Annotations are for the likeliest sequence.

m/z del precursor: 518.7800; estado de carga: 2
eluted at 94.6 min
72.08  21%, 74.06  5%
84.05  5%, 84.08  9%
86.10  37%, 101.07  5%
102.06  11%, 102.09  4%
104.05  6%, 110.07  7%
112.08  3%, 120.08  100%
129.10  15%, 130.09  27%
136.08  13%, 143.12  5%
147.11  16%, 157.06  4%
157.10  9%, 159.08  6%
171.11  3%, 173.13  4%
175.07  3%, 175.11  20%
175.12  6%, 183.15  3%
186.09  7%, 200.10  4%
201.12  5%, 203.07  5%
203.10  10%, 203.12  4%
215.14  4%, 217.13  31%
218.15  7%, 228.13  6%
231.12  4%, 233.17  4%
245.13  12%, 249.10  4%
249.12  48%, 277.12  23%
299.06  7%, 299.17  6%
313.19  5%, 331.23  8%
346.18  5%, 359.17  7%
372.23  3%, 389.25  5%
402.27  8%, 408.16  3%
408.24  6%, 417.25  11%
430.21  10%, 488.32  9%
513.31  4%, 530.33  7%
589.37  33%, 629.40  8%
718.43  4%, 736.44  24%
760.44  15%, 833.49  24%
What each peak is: 72.08 = imm V | 84.05 = imm E-H2O | 84.08 = imm K-NH3 | 86.10 = imm L/I | 101.07 = imm Q | 102.06 = imm E | 104.05 = imm M | 120.08 = imm F | 129.10 = y1-H2O | 130.09 = y1-NH3 | 147.11 = y1 | 200.10 = QA internal | 201.12 = y2-NH3 | 203.12 = MV-CO internal | 218.15 = y2 | 228.13 = VQ internal | 231.12 = MV internal | 249.12 = a2 | 277.12 = b2 | 299.17 = VQA internal | 313.19 = QAL internal | 331.23 = y3 | 359.17 = MVQ internal | 402.27 = y4 | 408.16 = b3 | 430.21 = MVQA internal | 513.31 = y5-NH3 | 530.33 = y5 | 629.40 = y6 | 760.44 = y7
Suggested sequence: FEMVQALAK, 0.99
Elemental formula: C47H77N11O13S
Precursor error: +3.0 ppm
Protein match: ABC transporter ced-7 (ced-7, P34358)
Organism: Caenorhabditis elegans
Residues the ladder does not order: F1-E2

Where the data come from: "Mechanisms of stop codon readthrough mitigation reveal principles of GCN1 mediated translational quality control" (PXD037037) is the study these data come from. Species listed for the study: Caenorhabditis elegans and Homo sapiens. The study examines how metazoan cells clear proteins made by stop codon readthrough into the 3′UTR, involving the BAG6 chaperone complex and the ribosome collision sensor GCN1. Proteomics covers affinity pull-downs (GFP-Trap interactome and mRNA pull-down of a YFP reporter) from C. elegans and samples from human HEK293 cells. Proteolysis was carried out with trypsin. For these measurements the instrument was Q Exactive HF and fragmentation was done by HCD.